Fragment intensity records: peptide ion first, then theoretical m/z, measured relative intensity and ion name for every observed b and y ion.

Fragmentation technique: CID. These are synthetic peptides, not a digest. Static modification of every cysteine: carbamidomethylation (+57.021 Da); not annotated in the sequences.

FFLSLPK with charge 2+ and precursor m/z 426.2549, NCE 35
244.166 60 y2
295.144 390 b2
357.250 20 y3
408.228 60 b3
444.282 170 y4
495.260 10 b4
557.366 999 y5
608.344 20 b5
704.434 90 y6
705.397 40 b6

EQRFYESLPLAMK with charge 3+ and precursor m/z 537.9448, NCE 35
258.108 10 b2
280.167 120 y5^2
336.709 20 y6^2
349.190 30 y3
362.674 10 b5^2
380.225 20 y7^2
427.196 50 b6^2
444.747 20 y8^2
462.274 150 y4
470.712 40 b7^2
526.278 380 y9^2
527.254 190 b8^2
559.327 999 y5
561.278 20 b4
672.411 50 y6
677.863 30 y11^2
724.341 30 b5
759.443 200 y7
853.384 10 b6
888.486 50 y8
940.416 10 b7
1053.500 10 b8

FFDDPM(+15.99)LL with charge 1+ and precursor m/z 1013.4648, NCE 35
489.274 380 y4
604.301 50 y5
622.251 20 b5
719.328 20 y6
769.286 100 b6
882.370 999 b7

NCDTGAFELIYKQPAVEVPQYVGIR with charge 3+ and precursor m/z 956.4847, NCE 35
345.224 20 y3
390.108 20 b3
416.737 30 y7^2
444.293 20 y4
491.155 20 b4
548.177 10 b5
580.327 10 y10^2
607.356 40 y5
619.214 40 b6
664.372 200 y12^2
706.829 20 b12^2
728.401 40 y13^2
735.415 30 y6
766.282 40 b7
770.859 50 b13^2
792.449 160 y14^2
819.385 30 b14^2
832.468 999 y7
854.904 50 b15^2
873.981 280 y15^2
895.325 110 b8
904.438 170 b16^2
930.523 170 y16^2
931.536 280 y8
968.959 50 b17^2
987.065 40 y17^2
1008.409 60 b9
1018.493 390 b18^2
1051.586 90 y18^2
1060.579 300 y9
1121.493 90 b10
1125.120 180 y19^2
1131.049 20 b20^2
1159.647 140 y10
1160.639 120 y20^2
1189.149 150 y21^2
1212.581 20 b21^2
1230.684 50 y11
1239.673 100 y22^2
1262.115 120 b22^2
1284.557 60 b11
1290.626 20 b23^2
1297.187 220 y23^2
1327.737 180 y12
1347.168 30 b24^2
1377.202 10 y24^2
1412.651 30 b12
1455.795 20 y13
1540.710 100 b13

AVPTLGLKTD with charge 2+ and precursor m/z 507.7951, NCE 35
171.113 10 b2
235.092 20 y2
363.187 20 y3
422.742 999 y8^2
441.276 10 b9^2
482.297 30 b5
533.293 50 y5
646.377 10 y6
652.403 30 b7
780.498 40 b8
844.477 100 y8
881.545 10 b9

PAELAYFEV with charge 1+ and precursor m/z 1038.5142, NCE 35
298.140 10 b3
411.224 130 b4
482.261 180 b5
557.261 20 y4
628.298 20 y5
645.324 569 b6
741.382 40 y6
792.393 659 b7
870.424 20 y7
921.435 999 b8

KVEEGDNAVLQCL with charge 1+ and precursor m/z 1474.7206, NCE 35
420.191 10 y3
486.256 20 b4
533.275 50 y4
543.277 20 b5
632.344 30 y5
658.304 270 b6
772.347 100 b7
817.424 100 y7
843.384 230 b8
942.453 839 b9
989.472 50 y9
1055.537 869 b10
1118.515 70 y10
1183.595 999 b11
1247.557 60 y11
1343.626 539 b12
1346.626 30 y12

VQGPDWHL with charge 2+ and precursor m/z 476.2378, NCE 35
228.134 320 b2
269.161 20 y2
285.156 50 b3
362.674 10 y6^2
410.690 150 b7^2
426.704 140 y7^2
455.240 180 y3
497.235 100 b5
667.320 80 y5
724.341 999 y6
820.374 20 b7

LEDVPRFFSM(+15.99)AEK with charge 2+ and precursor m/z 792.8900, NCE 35
243.134 20 b2
276.155 40 y2
347.193 40 y3
358.161 140 b3
429.229 70 b7^2
457.229 50 b4
494.228 10 y4
564.779 150 y9^2
581.260 70 y5
614.313 999 y10^2
655.316 50 b11^2
671.827 420 y11^2
710.383 50 b6
719.837 50 b12^2
728.328 100 y6
736.348 90 y12^2
857.452 50 b7
875.397 40 y7
1004.520 150 b8
1091.552 70 b9
1128.551 210 y9
1238.587 50 b10
1309.625 160 b11
1342.646 30 y11
1438.667 240 b12

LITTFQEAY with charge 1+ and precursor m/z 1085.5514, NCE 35
510.219 110 y4
576.339 60 b5
657.288 90 y5
704.398 160 b6
758.336 120 y6
833.440 430 b7
859.383 190 y7
904.477 999 b8

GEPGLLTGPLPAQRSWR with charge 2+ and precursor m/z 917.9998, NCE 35
448.230 10 y3
584.323 20 y10^2
634.847 10 y11^2
691.389 10 y12^2
803.427 20 y6
824.968 999 y15^2
900.480 40 y7
1167.638 10 y10
1474.801 10 b15
1660.881 20 b16

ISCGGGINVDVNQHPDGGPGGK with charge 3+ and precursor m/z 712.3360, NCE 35
472.251 36 y6
532.218 91 b6
581.784 127 y12^2
639.297 327 y13^2
684.331 109 y8
688.831 145 y14^2
745.853 618 y15^2
802.395 164 y16^2
830.906 236 y17^2
832.378 73 b16^2
858.414 36 b9
859.416 363 y18^2
860.889 91 b17^2
887.927 999 y19^2
889.400 218 b18^2
967.942 600 y20^2
973.441 36 b10
994.948 18 b21^2
1011.458 309 y21^2

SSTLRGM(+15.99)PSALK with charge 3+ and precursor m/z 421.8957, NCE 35
147.113 23 y1
175.071 70 b2
258.163 23 y5^2
438.242 46 y8^2
494.784 139 y9^2
515.319 46 y5
545.304 999 b5
588.824 70 y11^2

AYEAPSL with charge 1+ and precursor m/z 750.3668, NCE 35
219.134 20 y2
235.108 50 b2
316.187 999 y3
364.150 60 b3
387.224 150 y4
435.187 210 b4
516.266 50 y5
532.240 70 b5
619.272 120 b6